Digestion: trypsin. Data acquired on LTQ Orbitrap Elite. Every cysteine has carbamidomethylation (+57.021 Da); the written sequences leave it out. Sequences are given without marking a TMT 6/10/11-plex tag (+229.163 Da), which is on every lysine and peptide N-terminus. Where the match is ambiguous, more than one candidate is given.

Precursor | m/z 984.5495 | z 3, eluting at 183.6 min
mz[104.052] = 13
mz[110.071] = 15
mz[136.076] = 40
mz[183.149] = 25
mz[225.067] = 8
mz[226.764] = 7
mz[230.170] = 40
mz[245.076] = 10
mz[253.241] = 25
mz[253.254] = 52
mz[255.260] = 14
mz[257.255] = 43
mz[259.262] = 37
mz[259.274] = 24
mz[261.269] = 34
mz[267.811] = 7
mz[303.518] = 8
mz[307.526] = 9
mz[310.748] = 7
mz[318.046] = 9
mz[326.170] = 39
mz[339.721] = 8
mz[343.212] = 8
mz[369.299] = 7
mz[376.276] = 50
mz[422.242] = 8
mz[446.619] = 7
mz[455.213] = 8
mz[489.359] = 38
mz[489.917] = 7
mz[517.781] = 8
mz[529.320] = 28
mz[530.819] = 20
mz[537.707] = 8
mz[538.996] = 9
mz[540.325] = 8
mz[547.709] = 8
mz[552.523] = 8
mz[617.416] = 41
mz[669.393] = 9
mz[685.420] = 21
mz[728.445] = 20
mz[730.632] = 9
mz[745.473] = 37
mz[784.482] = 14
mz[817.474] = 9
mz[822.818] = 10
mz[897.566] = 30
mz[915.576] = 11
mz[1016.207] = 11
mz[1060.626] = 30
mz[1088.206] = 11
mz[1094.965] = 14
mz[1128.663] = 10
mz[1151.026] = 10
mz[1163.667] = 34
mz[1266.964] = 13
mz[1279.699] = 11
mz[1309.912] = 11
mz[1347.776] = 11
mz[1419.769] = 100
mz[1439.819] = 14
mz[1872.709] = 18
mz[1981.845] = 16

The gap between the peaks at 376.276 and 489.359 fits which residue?
A difference of 113.083 is observed; it matches leucine or isoleucine (L/I), residue mass 113.084.

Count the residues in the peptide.
Residue count: 21.

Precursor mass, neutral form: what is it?
Taking the proton mass 1.00728 off the m/z and then multiplying by 3 gives 2950.627 Da.

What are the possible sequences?
RGLEVIYMIDPIDEYAVQQLK
Confidence: 99%
Other candidates: none

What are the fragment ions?
  104.052 imm M
  136.076 imm Y
  230.170 cleaved tag
  326.170 IDP internal
  343.212 b4++
  376.276 y1
  455.213 PIDE internal
  489.359 y2
  530.819 b7++
  617.416 y3
  685.420 b4
  728.445 y4-NH3
  745.473 y4
  784.482 b5
  897.566 b6
  915.576 y6
  1060.626 b7
  1419.769 b10

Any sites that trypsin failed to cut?
Cleavage did not occur after R1; the total is 1.

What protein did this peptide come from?
Heat shock protein 90 (hsp90-2, C0Z203), residues 506 to 526 (other genes whose proteins hold it: 1).